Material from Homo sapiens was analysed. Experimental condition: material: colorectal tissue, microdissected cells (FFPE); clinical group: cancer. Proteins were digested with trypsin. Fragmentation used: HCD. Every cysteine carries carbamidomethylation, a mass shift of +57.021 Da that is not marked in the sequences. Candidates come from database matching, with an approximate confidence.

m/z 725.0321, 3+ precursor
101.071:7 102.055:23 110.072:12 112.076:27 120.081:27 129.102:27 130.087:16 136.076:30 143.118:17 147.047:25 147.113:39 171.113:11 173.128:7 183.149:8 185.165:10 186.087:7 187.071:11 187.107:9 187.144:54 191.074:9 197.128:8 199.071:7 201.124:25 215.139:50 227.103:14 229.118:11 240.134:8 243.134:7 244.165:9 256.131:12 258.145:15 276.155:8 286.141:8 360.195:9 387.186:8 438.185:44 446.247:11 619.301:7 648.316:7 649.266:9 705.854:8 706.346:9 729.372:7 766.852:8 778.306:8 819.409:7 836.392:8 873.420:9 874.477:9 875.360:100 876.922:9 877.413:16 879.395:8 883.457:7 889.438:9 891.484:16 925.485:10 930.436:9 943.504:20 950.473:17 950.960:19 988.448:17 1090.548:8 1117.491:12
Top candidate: (+42.01)-SLVSVTKEGLELPEDEEEK, confident, 99%
Modifications: acetylation on the N-terminus | Formula: C93H153N21O38 | Mass error: +2.7 ppm | Matched intensity: 40% | Bonds covered: 9 of 18 | Observed mass: 2172.074 Da
Interpreted peaks:
101.071 7 ?
102.055 23 a1
110.072 12 ?
112.076 27 ?
120.081 27 ?
129.102 27 y1-H2O
130.087 16 y1-NH3
136.076 30 ?
143.118 17 ?
147.047 25 ?
147.113 39 y1
171.113 11 ?
173.128 7 ?
183.149 8 ?
185.165 10 ?
186.087 7 ?
187.071 11 ?
187.107 9 ?
187.144 54 ?
191.074 9 ?
197.128 8 ?
199.071 7 ?
201.124 25 ?
215.139 50 a2
227.103 14 ?
229.118 11 ?
240.134 8 ?
243.134 7 b2
244.165 9 ?
256.131 12 ?
258.145 15 y2-H2O
276.155 8 y2
286.141 8 ?
360.195 9 ?
387.186 8 y3-H2O
438.185 44 y7 2+
446.247 11 ?
619.301 7 ?
648.316 7 ?
649.266 9 y5
705.854 8 ?
706.346 9 ?
729.372 7 ?
766.852 8 ?
778.306 8 y6
819.409 7 ?
836.392 8 ?
873.420 9 ?
874.477 9 ?
875.360 100 y7
876.922 9 ?
877.413 16 ?
879.395 8 ?
883.457 7 ?
889.438 9 ?
891.484 16 ?
925.485 10 ?
930.436 9 ?
943.504 20 b9
950.473 17 ?
950.960 19 ?
988.448 17 y8
1090.548 8 ?
1117.491 12 y9